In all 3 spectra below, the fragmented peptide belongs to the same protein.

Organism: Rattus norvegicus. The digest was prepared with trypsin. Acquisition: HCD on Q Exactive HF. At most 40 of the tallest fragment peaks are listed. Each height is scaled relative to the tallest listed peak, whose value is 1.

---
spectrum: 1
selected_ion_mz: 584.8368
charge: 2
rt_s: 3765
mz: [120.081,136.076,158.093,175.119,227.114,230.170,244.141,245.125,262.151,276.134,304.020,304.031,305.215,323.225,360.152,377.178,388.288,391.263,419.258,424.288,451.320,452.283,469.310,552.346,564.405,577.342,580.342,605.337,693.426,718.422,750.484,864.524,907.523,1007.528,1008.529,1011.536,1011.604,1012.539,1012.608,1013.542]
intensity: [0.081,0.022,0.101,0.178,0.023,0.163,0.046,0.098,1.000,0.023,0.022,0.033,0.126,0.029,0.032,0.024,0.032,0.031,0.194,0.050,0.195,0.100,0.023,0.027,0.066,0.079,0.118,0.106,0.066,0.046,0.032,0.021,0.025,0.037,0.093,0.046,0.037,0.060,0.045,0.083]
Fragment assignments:
- 262.151: y(2)
- 175.119: y(1)
- 305.215: cleaved tag
- 580.342: b(2)
- 158.093: y(1)-NH3
- 452.283: b(1)
- 245.125: y(2)-NH3
- 120.081: immonium F
- 693.426: b(3)
- 424.288: a(1)
- 244.141: y(2)-H2O
- 360.152: y(3)-NH3
- 552.346: a(2)
- 907.523: b(5)
- 377.178: y(3)
First choice: [+304.2071]-FQLVDSR (99%)

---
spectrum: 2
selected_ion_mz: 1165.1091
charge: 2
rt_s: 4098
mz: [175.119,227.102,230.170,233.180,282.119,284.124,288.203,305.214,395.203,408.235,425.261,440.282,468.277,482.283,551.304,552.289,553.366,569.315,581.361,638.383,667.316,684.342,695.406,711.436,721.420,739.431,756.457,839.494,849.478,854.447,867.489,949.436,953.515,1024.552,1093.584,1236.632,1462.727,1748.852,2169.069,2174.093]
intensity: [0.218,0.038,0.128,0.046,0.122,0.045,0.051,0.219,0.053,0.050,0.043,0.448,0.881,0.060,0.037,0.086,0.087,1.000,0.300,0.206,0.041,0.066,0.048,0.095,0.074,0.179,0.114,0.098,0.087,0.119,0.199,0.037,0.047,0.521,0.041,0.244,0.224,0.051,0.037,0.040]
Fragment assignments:
- 569.315: y(5)
- 468.277: b(1)
- 1024.552: y(10)
- 440.282: a(1)
- 581.361: b(2)
- 1236.632: y(12)
- 1462.727: y(14)
- 305.214: cleaved tag
- 175.119: y(1)
- 638.383: b(3)
- 867.489: b(5)
- 739.431: b(4)
- 282.119: int SGH
- 854.447: y(8)
- 839.494: a(5)
- 711.436: a(4)
- 553.366: a(2)
- 849.478: b(5)-H2O
- 552.289: y(5)-NH3
- 721.420: b(4)-H2O
- 684.342: y(6)
- 482.283: y(4)
- 395.203: int SGHI
- 1748.852: y(17)
- 288.203: y(2)
- 408.235: y(3)-NH3
- 953.515: y(9)
- 284.124: int PDA
- 425.261: y(3)
- 667.316: y(6)-NH3
- 1093.584: b(7)
- 227.102: int PE
- 551.304: y(5)-H2O
First choice: [+304.2071]-YLGTQPEPDAVGLDSGHIR (99%)

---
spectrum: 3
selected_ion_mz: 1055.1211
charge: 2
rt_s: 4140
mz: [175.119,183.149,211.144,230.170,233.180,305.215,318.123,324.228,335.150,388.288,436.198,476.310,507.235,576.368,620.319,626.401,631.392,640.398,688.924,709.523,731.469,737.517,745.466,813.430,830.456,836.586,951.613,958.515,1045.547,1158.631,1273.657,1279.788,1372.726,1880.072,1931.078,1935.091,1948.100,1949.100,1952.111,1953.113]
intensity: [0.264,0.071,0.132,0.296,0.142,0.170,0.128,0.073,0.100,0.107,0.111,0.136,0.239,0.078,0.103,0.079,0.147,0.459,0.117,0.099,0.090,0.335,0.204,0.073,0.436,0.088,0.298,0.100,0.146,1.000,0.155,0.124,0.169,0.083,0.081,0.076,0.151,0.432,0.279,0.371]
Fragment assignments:
- 1158.631: y(10)
- 640.398: b(6)++
- 830.456: y(7)
- 737.517: b(1)
- 951.613: b(3)
- 175.119: y(1)
- 507.235: y(4)
- 745.466: b(8)++
- 305.215: cleaved tag
- 1372.726: y(12)
- 1273.657: y(11)
- 631.392: b(6)-H2O++
- 1045.547: y(9)
- 211.144: int PL
- 318.123: y(2)-NH3
- 1279.788: b(6)
- 688.924: b(7)++
- 436.198: y(3)
- 620.319: y(5)
- 958.515: y(8)
- 335.150: y(2)
- 709.523: a(1)
- 836.586: b(2)
- 324.228: int PLI
- 813.430: y(7)-NH3
- 183.149: int PL-CO
First choice: [+304.2071]-K[+304.2071]VDLSQPLIATC[+57.0215]R (99%)

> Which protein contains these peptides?
Thiosulfate sulfurtransferase (Tst, P24329).

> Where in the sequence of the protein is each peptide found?
FQLVDSR (177-183), YLGTQPEPDAVGLDSGHIR (188-206), KVDLSQPLIATCR (237-249).

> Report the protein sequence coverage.
The sequence coverage is 39 of 297 residues, equal to 13%.